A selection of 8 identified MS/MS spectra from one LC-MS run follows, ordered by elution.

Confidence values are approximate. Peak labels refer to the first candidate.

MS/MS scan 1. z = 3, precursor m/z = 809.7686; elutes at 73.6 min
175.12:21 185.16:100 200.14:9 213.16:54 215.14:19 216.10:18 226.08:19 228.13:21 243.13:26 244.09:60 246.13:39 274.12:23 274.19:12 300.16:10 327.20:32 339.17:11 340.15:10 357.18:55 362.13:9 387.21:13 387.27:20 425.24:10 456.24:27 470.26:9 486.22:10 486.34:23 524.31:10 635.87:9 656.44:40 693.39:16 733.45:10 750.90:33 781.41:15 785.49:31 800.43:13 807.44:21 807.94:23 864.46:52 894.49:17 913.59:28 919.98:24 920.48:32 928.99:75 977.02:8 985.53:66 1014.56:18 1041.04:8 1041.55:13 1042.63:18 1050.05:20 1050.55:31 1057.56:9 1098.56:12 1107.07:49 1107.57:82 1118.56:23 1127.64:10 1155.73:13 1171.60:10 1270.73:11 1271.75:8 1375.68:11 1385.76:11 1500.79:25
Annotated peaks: 175.12 (y1 +R) | 274.19 (y2 +V) | 387.27 (y3 +I) | 486.34 (y4 +V) | 656.44 (y6 +GI) | 785.49 (y7 +E) | 913.59 (y8 +K) | 1042.63 (y9 +E) | 1270.73 (y11 +DL) | 635.87 (y11++) | 1385.76 (y12 +D) | 693.39 (y12++) | 1500.79 (y13 +D) | 750.90 (y13++) | 807.44 (y14++ +I) | 864.46 (y15++ +N) | 928.99 (y16++ +E) | 985.53 (y17++ +L) | 1050.05 (y18++ +E) | 1107.07 (y19++ +N) | 213.16 (b2 +VL) | 327.20 (b3 +N) | 456.24 (b4 +E) | 919.98 (y16-H2O++) | 920.48 (y16-NH3++) | 977.02 (y17-NH3++) | 1041.04 (y18-H2O++) | 1098.56 (y19-NH3++) | 185.16 (a2) | 200.14 (internal LN-CO) | 215.14 (internal EL-CO) | 216.10 (internal NE-CO) | 226.08 (internal NE-H2O) | 228.13 (internal LN) | 243.13 (internal EL) | 244.09 (internal NE) | 300.16 (internal EGI) | 339.17 (internal LNE-H2O) | 357.18 (internal LNE) | 470.26 (internal LNEL) | 486.22 (internal NELE) | 807.94 (y14++ isotope) | 1041.55 (y18-H2O++ isotope) | 1050.55 (y18++ isotope) | 1107.57 (y19++ isotope)
Leading candidate: VLNELENIDDDLEKEGIVIVR selected as M+2, very strong, 99%
Calculated monoisotopic mass: 2424.2748 Da
Protein match: Thioredoxin domain-containing protein (PSYICH_LOCUS13822, A0A9P0DBS1)
Position in protein: 604-624
Taxon: Psylliodes chrysocephalus

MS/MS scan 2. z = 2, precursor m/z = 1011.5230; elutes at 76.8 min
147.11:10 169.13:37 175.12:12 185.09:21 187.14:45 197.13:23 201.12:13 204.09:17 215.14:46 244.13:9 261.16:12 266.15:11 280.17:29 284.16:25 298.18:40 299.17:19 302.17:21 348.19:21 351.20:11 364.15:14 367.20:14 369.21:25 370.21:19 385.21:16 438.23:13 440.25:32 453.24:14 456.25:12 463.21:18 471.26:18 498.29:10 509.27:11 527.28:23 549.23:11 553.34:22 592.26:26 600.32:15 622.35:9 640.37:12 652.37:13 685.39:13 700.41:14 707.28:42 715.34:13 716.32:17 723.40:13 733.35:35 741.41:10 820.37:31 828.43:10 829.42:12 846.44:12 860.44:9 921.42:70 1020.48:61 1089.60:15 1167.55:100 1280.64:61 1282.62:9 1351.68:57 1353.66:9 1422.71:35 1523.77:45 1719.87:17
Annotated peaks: 147.11 (y1 +K) | 261.16 (y2 +N) | 348.19 (y3 +S) | 463.21 (y4 +D) | 592.26 (y5 +E) | 707.28 (y6 +D) | 820.37 (y7 +I) | 921.42 (y8 +T) | 1020.48 (y9 +V) | 1167.55 (y10 +F) | 1280.64 (y11 +L) | 1351.68 (y12 +A) | 1422.71 (y13 +A) | 1523.77 (y14 +T) | 1719.87 (y16 +PV) | 860.44 (y16++) | 215.14 (b2 +TL) | 302.17 (b3 +S) | 498.29 (b5 +PV) | 741.41 (b8 +TAA) | 244.13 (y2-NH3) | 197.13 (b2-H2O) | 284.16 (b3-H2O) | 652.37 (b7-H2O) | 723.40 (b8-H2O) | 187.14 (a2) | 185.09 (internal SP) | 201.12 (internal LS) | 280.17 (internal LSP-H2O) | 298.18 (internal LSP) | 369.21 (internal PVTA) | 385.21 (internal SPVT) | 440.25 (internal PVTAA) | 553.34 (internal PVTAAL)
Leading candidate: TLSPVTAALFVTIDEDSNK selected as M+1, very strong, 99%
Calculated monoisotopic mass: 2020.0365 Da
Protein match: Alanine--tRNA ligase (PSYICH_LOCUS14923, A0A9P0DFT0)
Position in protein: 883-901
Taxon: Psylliodes chrysocephalus

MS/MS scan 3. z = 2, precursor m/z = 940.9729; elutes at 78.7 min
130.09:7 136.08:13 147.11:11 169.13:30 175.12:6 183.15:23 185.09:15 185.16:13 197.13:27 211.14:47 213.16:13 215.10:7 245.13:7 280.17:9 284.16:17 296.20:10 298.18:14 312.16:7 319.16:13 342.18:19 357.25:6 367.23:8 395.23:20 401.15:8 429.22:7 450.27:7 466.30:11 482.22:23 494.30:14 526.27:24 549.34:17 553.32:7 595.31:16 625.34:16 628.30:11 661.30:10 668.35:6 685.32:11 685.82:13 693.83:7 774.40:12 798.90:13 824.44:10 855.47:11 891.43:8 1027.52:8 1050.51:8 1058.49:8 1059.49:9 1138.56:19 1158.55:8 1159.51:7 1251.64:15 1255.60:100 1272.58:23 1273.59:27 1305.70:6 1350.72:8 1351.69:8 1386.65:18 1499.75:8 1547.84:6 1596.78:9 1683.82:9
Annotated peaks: 147.11 (y1 +K) | 319.16 (y3 +GD) | 482.22 (y4 +Y) | 595.31 (y5 +I) | 855.47 (y7 +FI) | 1027.52 (y9 +GD) | 1158.55 (y10 +M) | 1255.60 (y11 +P) | 628.30 (y11++) | 1386.65 (y12 +M) | 693.83 (y12++) | 1596.78 (y14 +PL) | 798.90 (y14++) | 1683.82 (y15 +S) | 197.13 (b2 +VP) | 284.16 (b3 +S) | 494.30 (b5 +PL) | 625.34 (b6 +M) | 130.09 (y1-NH3) | 685.32 (y12-NH3++) | 169.13 (a2) | 466.30 (a5) | 183.15 (internal PL-CO) | 185.09 (internal PS) | 211.14 (internal PL) | 280.17 (internal SPL-H2O) | 298.18 (internal SPL) | 342.18 (internal PLM) | 395.23 (internal PSPL) | 401.15 (internal PMGD) | 429.22 (internal SPLM) | 526.27 (internal PSPLM) | 661.30 (internal PMGDFI) | 136.08 (imm Y) | 685.82 (y12-NH3++ isotope)
Leading candidate: VPSPLMPMGDFIIYGDK selected as M+1, very strong, 99%
Calculated monoisotopic mass: 1878.9260 Da
Protein match: NTF2 domain-containing protein (PSYICH_LOCUS7055, A0A9P0G897)
Position in protein: 155-171
Taxon: Psylliodes chrysocephalus

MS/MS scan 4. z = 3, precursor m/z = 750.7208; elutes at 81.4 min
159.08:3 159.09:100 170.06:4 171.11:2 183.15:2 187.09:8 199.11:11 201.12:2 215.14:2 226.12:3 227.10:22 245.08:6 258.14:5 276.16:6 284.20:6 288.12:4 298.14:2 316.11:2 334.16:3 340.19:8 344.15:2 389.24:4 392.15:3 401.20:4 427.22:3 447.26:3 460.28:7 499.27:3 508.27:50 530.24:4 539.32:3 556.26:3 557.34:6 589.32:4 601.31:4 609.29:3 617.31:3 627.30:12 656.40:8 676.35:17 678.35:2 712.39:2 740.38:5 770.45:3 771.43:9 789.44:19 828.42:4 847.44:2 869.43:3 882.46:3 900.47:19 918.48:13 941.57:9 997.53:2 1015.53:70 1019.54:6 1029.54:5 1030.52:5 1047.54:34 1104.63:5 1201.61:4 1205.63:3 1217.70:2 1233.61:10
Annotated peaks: 276.16 (y2 +EK) | 389.24 (y3 +I) | 460.28 (y4 +A) | 589.32 (y5 +E) | 676.35 (y6 +S) | 789.44 (y7 +I) | 918.48 (y8 +E) | 1015.53 (y9 +P) | 508.27 (y9++) | 1201.61 (y10 +W) | 601.31 (y10++) | 557.34 (b5) | 656.40 (b6 +V) | 771.43 (b7 +D) | 900.47 (b8 +E) | 1047.54 (b9 +F) | 1233.61 (b10 +W) | 617.31 (b10++) | 258.14 (y2-H2O) | 499.27 (y9-H2O++) | 340.19 (b3-NH3) | 427.22 (b4-NH3) | 539.32 (b5-H2O) | 882.46 (b8-H2O) | 1019.54 (a9) | 1205.63 (a10) | 199.11 (internal PE-CO) | 201.12 (internal SI) | 227.10 (internal PE) | 245.08 (internal DE) | 288.12 (internal SEA) | 334.16 (internal FW) | 344.15 (internal VDE) | 392.15 (internal DEF) | 401.20 (internal ISEA) | 556.26 (internal PEISE) | 627.30 (internal PEISEA) | 159.09 (imm W)
Leading candidate: KLDSIVDEFWPEISEAIEK selected as M+2, very strong, 99%
Calculated monoisotopic mass: 2247.1311 Da
Protein match: 26S proteasome non-ATPase regulatory subunit 1 (PSYICH_LOCUS12569, A0A9P0D726)
Position in protein: 27-45
Taxon: Psylliodes chrysocephalus

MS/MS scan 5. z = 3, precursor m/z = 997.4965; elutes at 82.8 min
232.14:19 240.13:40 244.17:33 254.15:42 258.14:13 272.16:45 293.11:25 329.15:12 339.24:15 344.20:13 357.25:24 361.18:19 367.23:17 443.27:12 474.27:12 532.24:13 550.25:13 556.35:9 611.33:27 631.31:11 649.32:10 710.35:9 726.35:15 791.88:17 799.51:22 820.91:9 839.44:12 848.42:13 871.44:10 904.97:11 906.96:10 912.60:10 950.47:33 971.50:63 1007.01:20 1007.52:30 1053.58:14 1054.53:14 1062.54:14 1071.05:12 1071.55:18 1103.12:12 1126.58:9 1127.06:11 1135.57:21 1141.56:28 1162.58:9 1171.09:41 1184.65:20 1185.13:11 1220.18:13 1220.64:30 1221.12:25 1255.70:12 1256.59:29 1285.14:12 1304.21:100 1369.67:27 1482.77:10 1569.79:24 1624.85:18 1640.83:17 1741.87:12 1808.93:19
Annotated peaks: 232.14 (y2 +GR) | 361.18 (y3 +E) | 474.27 (y4 +I) | 611.33 (y5 +H) | 726.35 (y6 +D) | 839.44 (y7 +L) | 1054.53 (y9 +SQ) | 1141.56 (y10 +S) | 1256.59 (y11 +D) | 1369.67 (y12 +L) | 1482.77 (y13 +L) | 1569.79 (y14 +S) | 1640.83 (y15 +A) | 820.91 (y15++) | 1741.87 (y16 +T) | 871.44 (y16++) | 906.96 (y17++ +A) | 950.47 (y18++ +S) | 1007.01 (y19++ +L) | 1071.05 (y20++ +Q) | 1135.57 (y21++ +E) | 1171.09 (y22++ +A) | 1285.14 (y24++ +EV) | 258.14 (b3 +GSL) | 550.25 (b5 +YE) | 649.32 (b6 +V) | 1062.54 (y20-NH3++) | 1127.06 (y21-NH3++) | 1162.58 (y22-NH3++) | 240.13 (b3-H2O) | 532.24 (b5-H2O) | 631.31 (b6-H2O) | 254.15 (internal LSA-H2O) | 272.16 (internal LSA) | 293.11 (internal YE) | 329.15 (internal AEQ) | 1007.52 (y19++ isotope) | 1071.55 (y20++ isotope)
Leading candidate: GSLYEVAEQLSATASLLDSSQLDHIEGR selected as M+1, very strong, 99%
Calculated monoisotopic mass: 2988.4676 Da
Protein match: Dynactin subunit 2 (PSYICH_LOCUS235, A0A9P0CDM1)
Position in protein: 248-275
Taxon: Psylliodes chrysocephalus

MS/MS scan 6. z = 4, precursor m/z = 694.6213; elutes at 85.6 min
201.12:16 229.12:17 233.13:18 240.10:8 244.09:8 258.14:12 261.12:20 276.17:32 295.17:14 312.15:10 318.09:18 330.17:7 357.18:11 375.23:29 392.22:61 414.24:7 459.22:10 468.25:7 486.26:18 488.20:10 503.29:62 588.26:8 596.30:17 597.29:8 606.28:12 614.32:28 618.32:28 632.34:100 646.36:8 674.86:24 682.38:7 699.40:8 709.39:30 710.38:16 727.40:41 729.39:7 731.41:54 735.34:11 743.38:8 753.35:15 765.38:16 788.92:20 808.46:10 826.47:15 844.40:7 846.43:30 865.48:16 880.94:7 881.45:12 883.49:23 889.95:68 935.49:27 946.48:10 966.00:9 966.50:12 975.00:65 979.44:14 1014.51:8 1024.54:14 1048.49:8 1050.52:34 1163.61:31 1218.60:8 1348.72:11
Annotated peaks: 276.17 (y2 +TR) | 375.23 (y3 +V) | 503.29 (y4 +Q) | 632.34 (y5 +E) | 731.41 (y6 +V) | 935.49 (y8 +GF) | 468.25 (y8++) | 1050.52 (y9 +D) | 1163.61 (y10 +L) | 646.36 (y11++ +K) | 1348.72 (y12 +G) | 674.86 (y12++) | 788.92 (y14++ +DL) | 846.43 (y15++ +D) | 889.95 (y16++ +S) | 946.48 (y17++ +L) | 975.00 (y18++ +G) | 1024.54 (y19++ +V) | 258.14 (b3 +VGT) | 486.26 (b5 +LD) | 614.32 (b6 +Q) | 727.40 (b7 +L) | 826.47 (b8 +V) | 883.49 (b9 +G) | 880.94 (y16-H2O++) | 966.00 (y18-H2O++) | 596.30 (b6-H2O) | 597.29 (b6-NH3) | 709.39 (b7-H2O) | 808.46 (b8-H2O) | 865.48 (b9-H2O) | 699.40 (a7) | 201.12 (internal LS) | 229.12 (internal LD) | 244.09 (internal DQ) | 312.15 (internal TLD-H2O) | 318.09 (internal SDD) | 330.17 (internal TLD) | 357.18 (internal LDQ) | 414.24 (internal DLGK) | 881.45 (y16-H2O++ isotope) | 966.50 (y18-H2O++ isotope)
Leading candidate: VGTLDQLVGLSDDLGKLDGFVEQVTR selected as M+1, very strong, 99%
Calculated monoisotopic mass: 2773.4498 Da
Protein match: V-type proton ATPase subunit C (PSYICH_LOCUS14409, A0A9P0D8M1)
Position in protein: 107-132
Taxon: Psylliodes chrysocephalus

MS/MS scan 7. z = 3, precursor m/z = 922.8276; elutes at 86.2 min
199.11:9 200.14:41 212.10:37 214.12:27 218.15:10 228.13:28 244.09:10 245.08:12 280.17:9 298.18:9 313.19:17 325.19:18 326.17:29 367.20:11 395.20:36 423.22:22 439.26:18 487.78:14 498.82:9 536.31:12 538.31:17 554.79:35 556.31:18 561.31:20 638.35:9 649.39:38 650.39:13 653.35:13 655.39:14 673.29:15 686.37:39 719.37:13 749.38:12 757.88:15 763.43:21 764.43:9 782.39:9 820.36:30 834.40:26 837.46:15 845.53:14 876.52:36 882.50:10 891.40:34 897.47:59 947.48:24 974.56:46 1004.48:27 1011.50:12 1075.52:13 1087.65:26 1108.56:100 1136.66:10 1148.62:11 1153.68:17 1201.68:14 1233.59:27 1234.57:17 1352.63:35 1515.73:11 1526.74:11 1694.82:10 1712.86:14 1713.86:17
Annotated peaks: 395.20 (y3 +GYR) | 673.29 (y5 +YD) | 820.36 (y6 +F) | 891.40 (y7 +A) | 1004.48 (y8 +L) | 1075.52 (y9 +A) | 1233.59 (y11 +GT) | 757.88 (y14++ +PAL) | 1712.86 (y16 +PT) | 214.12 (b2 +NV) | 313.19 (b3 +V) | 556.31 (b6 +ATA) | 655.39 (b7 +V) | 882.50 (b9 +NL) | 749.38 (y14-NH3++) | 1694.82 (y16-H2O) | 367.20 (b4-NH3) | 538.31 (b6-H2O) | 638.35 (b7-NH3) | 1713.86 (y16 isotope)
Leading candidate: NVVATAVNLGIPTPALGTALAFYDGYR selected as M+2, very strong, 98%
Calculated monoisotopic mass: 2763.4596 Da
Protein match: 6-phosphogluconate dehydrogenase, decarboxylating (PSYICH_LOCUS13550, A0A9P0D8A9)
Position in protein: 406-432
Taxon: Psylliodes chrysocephalus

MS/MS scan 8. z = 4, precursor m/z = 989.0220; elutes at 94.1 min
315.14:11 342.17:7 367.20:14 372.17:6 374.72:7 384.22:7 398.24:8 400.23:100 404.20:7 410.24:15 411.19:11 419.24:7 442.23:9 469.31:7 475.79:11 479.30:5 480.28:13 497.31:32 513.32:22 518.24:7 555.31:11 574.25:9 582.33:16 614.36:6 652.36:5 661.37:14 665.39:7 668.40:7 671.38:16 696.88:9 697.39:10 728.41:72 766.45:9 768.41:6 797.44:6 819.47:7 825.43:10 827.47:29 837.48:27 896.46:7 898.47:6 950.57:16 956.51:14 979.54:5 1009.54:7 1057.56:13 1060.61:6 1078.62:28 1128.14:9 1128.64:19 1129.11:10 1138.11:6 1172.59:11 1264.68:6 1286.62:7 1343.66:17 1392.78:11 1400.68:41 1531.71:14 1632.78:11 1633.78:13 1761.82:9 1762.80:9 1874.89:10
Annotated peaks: 400.23 (y3 +PQR) | 513.32 (y4 +L) | 614.36 (y5 +T) | 671.38 (y6 +G) | 728.41 (y7 +G) | 827.47 (y8 +V) | 956.51 (y9 +E) | 1057.56 (y10 +T) | 1172.59 (y11 +D) | 1286.62 (y12 +N) | 1343.66 (y13 +G) | 1400.68 (y14 +G) | 384.22 (b4) | 497.31 (b5 +L) | 665.39 (b7 +PA) | 766.45 (b8 +T) | 837.48 (b9 +A) | 950.57 (b10 +I) | 1078.62 (b11 +Q) | 1392.78 (b14 +WGA) | 367.20 (b4-NH3) | 479.30 (b5-H2O) | 480.28 (b5-NH3) | 819.47 (b9-H2O) | 1060.61 (b11-H2O) | 469.31 (a5) | 315.14 (internal QW) | 372.17 (internal QWG) | 582.33 (internal PATAIQ)
Leading candidate: QVVGLPATAIQWGAIGDVGLILETM[Oxidation]GGNDTEVGGTLPQR selected as M+3, strong, 90%
Calculated monoisotopic mass: 3949.0255 Da
Protein match: Fatty acid synthase (PSYICH_LOCUS15116, A0A9P0DBQ1)
Position in protein: 1939-1977
Taxon: Psylliodes chrysocephalus

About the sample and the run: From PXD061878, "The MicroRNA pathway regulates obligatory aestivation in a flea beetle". Source organism: Psylliodes chrysocephalus. Recorded for this sample: material: whole body, adult females (pool of 4). Enzyme used for proteolysis: trypsin. Fragment spectra were generated by HCD and measured on Q Exactive.